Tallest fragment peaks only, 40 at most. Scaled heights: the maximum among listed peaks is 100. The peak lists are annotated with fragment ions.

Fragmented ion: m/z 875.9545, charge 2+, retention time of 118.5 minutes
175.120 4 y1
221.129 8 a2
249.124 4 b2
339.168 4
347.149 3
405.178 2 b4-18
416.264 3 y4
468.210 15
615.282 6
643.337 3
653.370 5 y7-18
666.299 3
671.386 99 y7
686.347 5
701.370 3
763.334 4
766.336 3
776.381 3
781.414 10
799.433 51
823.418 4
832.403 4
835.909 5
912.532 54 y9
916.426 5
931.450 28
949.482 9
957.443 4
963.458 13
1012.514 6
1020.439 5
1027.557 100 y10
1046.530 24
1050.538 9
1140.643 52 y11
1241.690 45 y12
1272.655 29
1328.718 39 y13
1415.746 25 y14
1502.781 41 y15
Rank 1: TFSSSTLDLQPSAGLAR
Estimated probability: 99%
Mods: none; Calculated monoisotopic mass: 1749.8897 Da; Matched intensity: 65%; Bond coverage: 10 of 16; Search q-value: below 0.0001; Protein match: RNA helicase (BN1205_054780, V4Z364)

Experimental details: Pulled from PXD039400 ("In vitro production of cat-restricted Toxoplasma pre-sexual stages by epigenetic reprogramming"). The study covers Homo sapiens and Toxoplasma gondii RH. The sample: strain: RH AP2XII-1 mAID / AP2XI-2 mAID; material: infected human foreskin fibroblast cells; genotype: AP2XII-1 and AP2XI-2 conditional double knockdown (auxin-inducible degron); treatment: indole-3-acetic acid (AP2 depletion); time: 48 h; medium: DMEM with 10% fetal bovine serum. Proteolytic enzyme: trypsin. Measured on Q Exactive HF.